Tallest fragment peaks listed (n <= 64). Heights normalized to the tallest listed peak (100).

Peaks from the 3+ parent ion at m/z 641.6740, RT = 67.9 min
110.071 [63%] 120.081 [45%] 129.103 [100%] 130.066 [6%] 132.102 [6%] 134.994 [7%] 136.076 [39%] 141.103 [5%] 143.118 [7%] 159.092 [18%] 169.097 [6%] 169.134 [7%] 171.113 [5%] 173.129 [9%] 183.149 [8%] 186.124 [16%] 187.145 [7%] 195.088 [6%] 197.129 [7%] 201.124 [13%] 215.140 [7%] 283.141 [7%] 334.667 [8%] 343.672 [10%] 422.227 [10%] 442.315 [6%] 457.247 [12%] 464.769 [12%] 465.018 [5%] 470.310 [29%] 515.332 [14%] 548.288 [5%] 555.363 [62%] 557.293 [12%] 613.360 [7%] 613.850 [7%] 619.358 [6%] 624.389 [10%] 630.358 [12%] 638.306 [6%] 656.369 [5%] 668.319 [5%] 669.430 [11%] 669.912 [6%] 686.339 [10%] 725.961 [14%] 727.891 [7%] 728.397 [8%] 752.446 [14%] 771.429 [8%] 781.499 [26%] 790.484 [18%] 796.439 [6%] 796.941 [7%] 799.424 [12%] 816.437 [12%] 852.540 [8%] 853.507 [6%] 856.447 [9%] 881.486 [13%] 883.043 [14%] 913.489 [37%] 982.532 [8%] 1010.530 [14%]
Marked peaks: b2-NH3²⁺ 120.081 | y1 132.102 | imm W 159.092 | int. PGQ 283.141 | a4 442.315 | y7²⁺ 457.247 | b4 470.310 | y4 515.332 | b6 624.389 | y5 630.358 | b7 752.446 | y6 816.437 | b8 881.486 | y7 913.489 | a9 982.532 | b9 1010.530
Best candidate: RVTLPGQEEPWDIRNL, confident, 99%
Chemical formula: C85H135N25O26
Cleavages seen: 9 of 15
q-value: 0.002
Protein: Ubiquitin-related modifier 1 (URM1, Q9BTM9)
Residues: 26-41
Neutral mass: 1922.000 Da

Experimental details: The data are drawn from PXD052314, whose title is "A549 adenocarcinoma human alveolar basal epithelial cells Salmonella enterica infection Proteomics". The study's record names Escherichia coli and Homo sapiens. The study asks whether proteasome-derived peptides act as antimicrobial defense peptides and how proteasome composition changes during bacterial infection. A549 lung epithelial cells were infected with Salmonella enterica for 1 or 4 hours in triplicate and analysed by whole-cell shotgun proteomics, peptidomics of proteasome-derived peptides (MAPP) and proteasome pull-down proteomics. A549 cells infected with Salmonella enterica; MAPP proteasome-peptide isolation, proteasome pull-down and whole-cell extract; trypsin digestion for shotgun; label-free LC-MS/MS on Orbitrap Exploris 480. Sample details: strain: A549; material: cells. No enzymatic digestion preceded the measurement of these peptides. Mass spectrometer: Orbitrap Exploris 480. Fragmentation method: HCD.